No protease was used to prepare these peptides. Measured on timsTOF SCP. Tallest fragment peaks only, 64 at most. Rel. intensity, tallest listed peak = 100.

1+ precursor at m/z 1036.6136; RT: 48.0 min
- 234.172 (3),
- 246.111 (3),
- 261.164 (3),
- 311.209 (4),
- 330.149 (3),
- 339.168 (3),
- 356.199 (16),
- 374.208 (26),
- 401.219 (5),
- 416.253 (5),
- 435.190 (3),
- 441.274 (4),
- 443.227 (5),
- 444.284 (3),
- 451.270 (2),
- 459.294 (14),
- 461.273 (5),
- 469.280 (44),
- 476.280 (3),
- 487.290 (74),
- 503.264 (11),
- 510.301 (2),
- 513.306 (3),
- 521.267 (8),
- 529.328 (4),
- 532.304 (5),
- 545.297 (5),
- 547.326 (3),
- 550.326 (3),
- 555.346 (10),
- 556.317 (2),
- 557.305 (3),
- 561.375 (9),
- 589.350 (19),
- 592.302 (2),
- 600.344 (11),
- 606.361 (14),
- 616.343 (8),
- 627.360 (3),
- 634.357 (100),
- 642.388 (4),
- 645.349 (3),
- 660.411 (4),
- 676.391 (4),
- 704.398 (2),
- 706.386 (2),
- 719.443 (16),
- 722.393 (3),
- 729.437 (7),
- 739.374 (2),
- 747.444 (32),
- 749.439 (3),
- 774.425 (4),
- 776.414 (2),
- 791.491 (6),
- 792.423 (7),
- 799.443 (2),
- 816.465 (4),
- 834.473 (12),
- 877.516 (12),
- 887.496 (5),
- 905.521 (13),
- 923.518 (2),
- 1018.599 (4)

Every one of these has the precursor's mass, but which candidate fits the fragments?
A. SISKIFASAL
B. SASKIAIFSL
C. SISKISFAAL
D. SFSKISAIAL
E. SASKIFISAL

E, that is, SASKIFISAL.

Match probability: 0.99
Annotated peaks: 634.36 b(6); 487.29 b(5); 469.28 b(5)-H2O; 747.44 b(7); 374.21 b(4); 719.44 a(7); 606.36 a(6); 459.29 a(5); 905.52 b(9); 834.47 b(8); 877.52 a(9); 616.34 b(6)-H2O; 729.44 b(7)-H2O; 791.49 y(7); 532.30 y(5)-H2O; 887.50 b(9)-H2O; 461.27 int. IFIS; 1018.60 parent-H2O; 816.47 b(8)-H2O; 550.33 y(5); 246.11 b(3); 261.16 int. IF